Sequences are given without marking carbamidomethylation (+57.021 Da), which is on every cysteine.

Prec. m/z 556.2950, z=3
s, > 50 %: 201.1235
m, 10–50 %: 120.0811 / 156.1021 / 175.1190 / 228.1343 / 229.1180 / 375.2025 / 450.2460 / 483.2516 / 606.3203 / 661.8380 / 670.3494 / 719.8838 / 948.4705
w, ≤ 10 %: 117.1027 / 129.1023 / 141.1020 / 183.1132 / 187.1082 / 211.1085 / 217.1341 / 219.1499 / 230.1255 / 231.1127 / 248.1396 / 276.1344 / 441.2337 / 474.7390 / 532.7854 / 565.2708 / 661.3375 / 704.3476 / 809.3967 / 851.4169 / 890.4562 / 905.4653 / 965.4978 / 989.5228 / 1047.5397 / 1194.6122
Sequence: DIVQFVPFRDFQR
Confidence: 99%
Also possible: -
PTMs: none; Elemental formula: C78H115N21O20; Precursor mass error: +0.3 ppm; Backbone bonds with an ion: 8 of 12; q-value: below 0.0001; Protein: VWFA domain-containing protein (DPMN_171106, A0A9D4E0M5); Location: 200-212; Neutral mass: 1665.863 Da; Stretches of unproven order: D1-I2, P7-R9, F11-Q12
Fragment ions: 120.0811 = Imm-F, 175.1190 = y1, 201.1235 = a2, 211.1085 = b2-H2O, 228.1343 = internal VQ, 229.1180 = b2, 248.1396 = internal QF-CO, 276.1344 = internal QF, 375.2025 = internal VQF, 450.2460 = y3, 474.7390 = y7-NH3(2+), 483.2516 = y7(2+), 532.7854 = y8(2+), 565.2708 = y4, 606.3203 = y9(2+), 661.3375 = y10-H2O(2+), 661.8380 = y10-NH3(2+), 670.3494 = y10(2+), 704.3476 = y5-NH3, 719.8838 = y11(2+), 851.4169 = y6-NH3, 948.4705 = y7-NH3, 965.4978 = y7, 1047.5397 = y8-NH3, 1194.6122 = y9-NH3

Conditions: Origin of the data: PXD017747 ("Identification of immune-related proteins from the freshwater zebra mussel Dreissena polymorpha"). The sample was taken from Dreissena polymorpha. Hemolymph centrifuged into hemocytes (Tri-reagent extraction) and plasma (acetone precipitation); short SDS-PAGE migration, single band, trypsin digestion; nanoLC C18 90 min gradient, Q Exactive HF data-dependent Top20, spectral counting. The digestion used trypsin. MS/MS acquired on Q Exactive HF.